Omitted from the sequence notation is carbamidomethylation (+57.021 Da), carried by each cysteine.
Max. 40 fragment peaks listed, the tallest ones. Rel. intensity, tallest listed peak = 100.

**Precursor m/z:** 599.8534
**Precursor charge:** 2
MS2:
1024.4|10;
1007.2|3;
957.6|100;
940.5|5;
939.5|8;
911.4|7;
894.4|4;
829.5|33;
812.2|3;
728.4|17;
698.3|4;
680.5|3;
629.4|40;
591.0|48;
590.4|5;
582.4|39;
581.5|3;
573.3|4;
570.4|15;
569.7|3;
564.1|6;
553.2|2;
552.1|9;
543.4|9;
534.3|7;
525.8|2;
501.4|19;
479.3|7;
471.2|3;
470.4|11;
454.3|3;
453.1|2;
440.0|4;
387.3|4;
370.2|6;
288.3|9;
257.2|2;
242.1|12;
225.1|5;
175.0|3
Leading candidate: IQQTVQNVLR, probability 99%
PTMs: none | Precursor mass error: +7.7 ppm | Matched intensity: 80% | Protein match: Glucosidase 2 subunit beta (Os01g0276800, Q5NBP9) | Species: Oryza sativa
Peaks accounted for:
175.0: y1+
225.1: b2-NH3+
242.1: b2+
288.3: y2+
387.3: y3+
453.1: b4-H2O+
454.3: b4-NH3+
470.4: y8-H2O++
479.3: y8++
501.4: y4+
543.4: y9++
552.1: b5-H2O+
570.4: b5+
591.0: parent-H2O++
629.4: y5+
680.5: b6-H2O+
698.3: b6+
728.4: y6+
829.5: y7+
894.4: b8-NH3+
911.4: b8+
939.5: y8-H2O+
957.6: y8+
1024.4: b9+

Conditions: The sample was taken from Oryza sativa. Experimental condition: material: undifferentiated cultured cells; extract: tryptic digest; fraction: IEF fraction 5. The proteins underwent trypsin digestion. Note that the instrument was LTQ Orbitrap. Fragment masses are of low resolution, good to about 0.5 m/z.